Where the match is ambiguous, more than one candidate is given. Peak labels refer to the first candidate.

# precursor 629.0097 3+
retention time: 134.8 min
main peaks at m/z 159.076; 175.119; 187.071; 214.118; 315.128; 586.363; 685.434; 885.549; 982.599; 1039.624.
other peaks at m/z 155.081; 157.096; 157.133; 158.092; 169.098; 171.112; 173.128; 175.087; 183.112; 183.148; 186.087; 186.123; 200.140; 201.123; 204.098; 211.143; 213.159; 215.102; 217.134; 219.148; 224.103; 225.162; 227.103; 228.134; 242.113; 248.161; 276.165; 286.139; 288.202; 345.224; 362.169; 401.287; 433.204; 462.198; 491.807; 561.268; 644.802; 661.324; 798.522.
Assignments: 685.434 (y6), 586.363 (y5), 175.119 (y1), 187.071 (b2), 1039.624 (y10), 885.549 (y8), 214.118 (internal VN), 159.076 (a2), 315.128 (b3), 982.599 (y9), 286.139 (internal VDA), 462.198 (b4), 798.522 (y7), 491.807 (y9²⁺), 201.123 (internal SL), 173.128 (internal SL-CO), 224.103 (internal GPS-H2O), 171.112 (internal AV), 288.202 (y2), 362.169 (internal FVD), 215.102 (internal VD), 186.123 (internal VN-CO), 561.268 (b5), 401.287 (y3), 228.134 (internal AVG), 155.081 (internal GP), 186.087 (internal NA), 157.096 (internal VG), 433.204 (internal FVDA), 242.113 (internal GPS), 183.112 (internal SL-H2O), 213.159 (internal LV), 158.092 (y1-NH3)
Putative peptide: DAQFVDAVGPSLVNALIR [0.99]
Modifications: none; Monoisotopic mass: 1884.0105 Da; Mass error: -1.7 ppm; Source protein: Transcriptional regulator, LuxR family (SPO1488, Q5LTC6); Neutral mass: 1884.007 Da

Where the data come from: Species listed for the study: Alteromonas macleodii and Ruegeria pomeroyi DSS-3. Sample conditions: strain: DSS-3; material: cells; medium: acetate. Protein digestion was performed with trypsin. MS instrument: Orbitrap Fusion.